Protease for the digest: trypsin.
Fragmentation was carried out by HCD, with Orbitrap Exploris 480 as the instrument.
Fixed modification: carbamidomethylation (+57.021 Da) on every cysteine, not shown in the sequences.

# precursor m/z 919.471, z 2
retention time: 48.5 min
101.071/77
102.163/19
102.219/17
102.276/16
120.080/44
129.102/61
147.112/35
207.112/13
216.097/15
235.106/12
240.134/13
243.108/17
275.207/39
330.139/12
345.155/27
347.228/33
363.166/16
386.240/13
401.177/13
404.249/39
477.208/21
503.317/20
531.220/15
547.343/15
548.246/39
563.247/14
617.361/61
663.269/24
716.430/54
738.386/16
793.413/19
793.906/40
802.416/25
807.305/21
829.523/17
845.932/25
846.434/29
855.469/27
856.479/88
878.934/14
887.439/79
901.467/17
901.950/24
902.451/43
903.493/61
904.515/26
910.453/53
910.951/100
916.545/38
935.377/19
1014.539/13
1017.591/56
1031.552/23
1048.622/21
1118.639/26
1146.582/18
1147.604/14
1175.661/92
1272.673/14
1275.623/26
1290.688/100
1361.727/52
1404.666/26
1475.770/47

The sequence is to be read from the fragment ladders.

Precursor: m/z 919.471; charge: 2+; neutral mass: 1836.927 Da.

y ions: C-terminus first, starting mass water plus a proton (19.018):
y1 147.112: +128.094 = K
y2 275.207: +128.095 = K
y3 404.249: +129.042 = E
y4 503.317: +99.068 = V
y5 617.361: +114.044 = N
y6 716.430: +99.069 = V
y8 916.545: +200.115 = possibly L/I + S, or T + V
y9 1017.591: +101.046 = T
y10 1118.639: +101.048 = T
y11 1175.661: +57.022 = G
y12 1290.688: +115.027 = D
y13 1361.727: +71.039 = A
y14 1475.770: +114.043 = N
Delta mass, final y ion to intact peptide (MH+): 362.16 = a gap of unknown composition

From a start of one proton (1.007), the b ions read from the N-terminal end:
b2 235.106: +234.099 = possibly A + Y, or F + S, or H + P
b3 363.166: +128.060 = Q
b4 477.208: +114.042 = N
b5 548.246: +71.038 = A
b6 663.269: +115.023 = D

So far the sequence reads [234.099 Da]QNADGTT[200.115 Da]VNVEKK, with masses in place of the unread parts.

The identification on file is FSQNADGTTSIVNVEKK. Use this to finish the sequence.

- FS: calculated 234.100, observed 234.099
- SI: calculated 200.116, observed 200.115
Its calculated mass is 1836.922 Da, and the precursor gives 1836.927.

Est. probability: 0.99
Annotation:
m/z 101.071: imm Q
m/z 120.080: imm F
m/z 129.102: y1-H2O
m/z 147.112: y1
m/z 207.112: a2
m/z 216.097: int(SQ)
m/z 235.106: b2
m/z 243.108: int(QN)
m/z 275.207: y2
m/z 330.139: int(SQN)
m/z 345.155: b3-H2O
m/z 363.166: b3
m/z 386.240: y3-H2O
m/z 401.177: int(SQNA)
m/z 404.249: y3
m/z 477.208: b4
m/z 503.317: y4
m/z 531.220: b5-NH3
m/z 548.246: b5
m/z 617.361: y5
m/z 663.269: b6
m/z 716.430: y6
m/z 738.386: y14^2
m/z 793.413: y15-H2O^2
m/z 793.906: y15-NH3^2
m/z 802.416: y15^2
m/z 845.932: y16^2
m/z 846.434: y16^2+i
m/z 910.453: p-H2O^2
m/z 910.951: p-NH3^2
m/z 916.545: y8
m/z 1017.591: y9
m/z 1118.639: y10
m/z 1175.661: y11
m/z 1272.673: y12-H2O
m/z 1290.688: y12
m/z 1361.727: y13
m/z 1475.770: y14
Further peaks fit a co-eluting peptide: ASM[Oxidation]KEEDQPQMTVSLK/2 at m/z 919.44, with y3 347.228, y5 547.343, b5 563.247, y8 903.493, b8 935.377, y9 1031.552, y10 1146.582, y11 1275.623, y12 1404.666